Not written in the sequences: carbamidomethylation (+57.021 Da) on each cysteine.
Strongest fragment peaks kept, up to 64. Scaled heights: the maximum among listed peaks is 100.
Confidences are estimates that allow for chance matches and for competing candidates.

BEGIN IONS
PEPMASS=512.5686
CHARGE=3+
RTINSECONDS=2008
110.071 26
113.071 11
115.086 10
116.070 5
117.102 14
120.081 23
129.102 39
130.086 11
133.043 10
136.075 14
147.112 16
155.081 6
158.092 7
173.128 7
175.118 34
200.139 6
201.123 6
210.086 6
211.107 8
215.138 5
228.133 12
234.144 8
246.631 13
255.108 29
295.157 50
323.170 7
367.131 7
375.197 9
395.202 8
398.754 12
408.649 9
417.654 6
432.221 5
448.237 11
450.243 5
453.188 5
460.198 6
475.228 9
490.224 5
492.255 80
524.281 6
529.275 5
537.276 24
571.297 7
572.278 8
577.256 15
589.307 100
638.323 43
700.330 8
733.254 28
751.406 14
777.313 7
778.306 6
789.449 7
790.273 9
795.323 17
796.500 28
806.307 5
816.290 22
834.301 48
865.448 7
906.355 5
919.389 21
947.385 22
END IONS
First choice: CGERDDTLPPGYR
Estimated probability: 99%
Close rivals: none in contention
Modifications: only the fixed ones
Chemical formula: C63H98N20O23S
Monoisotopic mass: 1534.6834 Da
Matched intensity: 50%
Backbone bonds with an ion: 6 of 12
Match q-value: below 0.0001
Species: Sparus aurata
Measured neutral mass: 1534.684 Da
Residues whose order the peaks leave open: C1-D6, G11-Y12
Matched peaks:
ion	m/z
a1	133.043
imm. Y	136.075
internal PG	155.081
y1-NH3	158.092
y1	175.118
internal TL	215.138
y4++	246.631
y5++	295.157
b6++	367.131
y3	395.202
b7-H2O++	408.649
b7++	417.654
y4-NH3	475.228
y4	492.255
y5-NH3	572.278
y5	589.307
b6	733.254
a7	806.307
b7-H2O	816.290
b7	834.301
a8	919.389
b8	947.385

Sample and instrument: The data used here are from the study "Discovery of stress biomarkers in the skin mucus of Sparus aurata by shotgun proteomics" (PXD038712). Sample species: Sparus aurata. Proteins were digested with trypsin. Data acquired on Q Exactive.